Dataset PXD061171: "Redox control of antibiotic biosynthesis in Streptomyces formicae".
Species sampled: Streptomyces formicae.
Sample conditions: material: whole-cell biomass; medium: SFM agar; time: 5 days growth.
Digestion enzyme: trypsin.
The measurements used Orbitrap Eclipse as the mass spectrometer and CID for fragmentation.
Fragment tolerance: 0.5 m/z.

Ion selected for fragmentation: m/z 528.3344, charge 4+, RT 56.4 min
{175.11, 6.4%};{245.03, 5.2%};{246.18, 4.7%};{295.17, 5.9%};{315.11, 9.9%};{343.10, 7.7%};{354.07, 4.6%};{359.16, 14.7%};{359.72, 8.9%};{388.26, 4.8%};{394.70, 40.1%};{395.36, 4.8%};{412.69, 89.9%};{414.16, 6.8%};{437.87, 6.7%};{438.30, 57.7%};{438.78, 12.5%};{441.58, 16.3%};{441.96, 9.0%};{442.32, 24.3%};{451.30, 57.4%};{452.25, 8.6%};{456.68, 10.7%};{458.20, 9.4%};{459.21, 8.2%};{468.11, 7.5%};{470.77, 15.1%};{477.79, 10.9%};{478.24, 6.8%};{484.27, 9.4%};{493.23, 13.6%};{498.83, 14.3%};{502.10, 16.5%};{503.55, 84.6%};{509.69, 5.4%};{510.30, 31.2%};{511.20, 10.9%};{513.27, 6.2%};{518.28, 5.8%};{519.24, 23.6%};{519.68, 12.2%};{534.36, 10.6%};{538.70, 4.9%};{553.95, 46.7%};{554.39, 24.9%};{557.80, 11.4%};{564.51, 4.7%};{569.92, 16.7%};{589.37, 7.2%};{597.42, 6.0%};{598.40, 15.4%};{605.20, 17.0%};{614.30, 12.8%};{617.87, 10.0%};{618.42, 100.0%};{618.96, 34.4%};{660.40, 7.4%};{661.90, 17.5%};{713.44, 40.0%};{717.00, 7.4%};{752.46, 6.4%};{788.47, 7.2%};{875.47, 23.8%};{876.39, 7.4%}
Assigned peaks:
- 394.70: b6^2
- 412.69: y6^3
- 438.30: b7^2
- 441.96: y7^3
- 451.30: y1
- 452.25: y1 isotope
- 477.79: b8-H2O^2
- 498.83: y3^2
- 513.27: b9-H2O^2
- 518.28: b2
- 534.36: y4^2
- 557.80: b10^2
- 569.92: y5^2
- 589.37: b3
- 614.30: b11^2
- 618.42: y6^2
- 660.40: b4
- 661.90: y7^2
- 788.47: b6
- 875.47: b7
- 876.39: b7 isotope
Putative peptide: [TMTpro]-NVAAGASPAALK[TMTpro]K[TMTpro] (almost certain)
Modified residues: a TMTpro tag on the N-terminus, a TMTpro tag on K12 and a TMTpro tag on K13; Elemental formula: C76[13C]21H167N19[15N]6O25; Intensity explained: 45%; Bond coverage: 10 of 12; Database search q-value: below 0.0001; Order taken from the database: N1-V2, G5-A6